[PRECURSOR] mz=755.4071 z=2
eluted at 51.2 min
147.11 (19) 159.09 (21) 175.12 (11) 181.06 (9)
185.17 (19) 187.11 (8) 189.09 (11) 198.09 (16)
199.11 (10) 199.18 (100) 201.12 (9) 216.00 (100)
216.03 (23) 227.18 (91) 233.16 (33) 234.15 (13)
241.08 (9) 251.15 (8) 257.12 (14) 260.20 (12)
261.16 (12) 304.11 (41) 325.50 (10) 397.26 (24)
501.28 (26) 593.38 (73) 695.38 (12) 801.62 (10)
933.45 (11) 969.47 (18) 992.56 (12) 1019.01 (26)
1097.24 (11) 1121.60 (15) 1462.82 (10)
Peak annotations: 147.11 (y1 +K) | 260.20 (y2 +L) | 397.26 (y3 +H) | 593.38 (y5 +PV) | 992.56 (y9) | 1121.60 (y10 +E) | 261.16 (b2 +LF) | 233.16 (a2)
Proposed peptides:
- LFQEDNGLPVHLK	50%
- LFQEDNGIPVHLK	50%
Observed mass: 1508.800 Da

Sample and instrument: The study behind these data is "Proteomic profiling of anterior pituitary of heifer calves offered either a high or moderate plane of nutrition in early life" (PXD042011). The sample material stems from Bos taurus. The peptides result from digestion with trypsin. Recorded with HCD fragmentation (instrument: Q Exactive HF).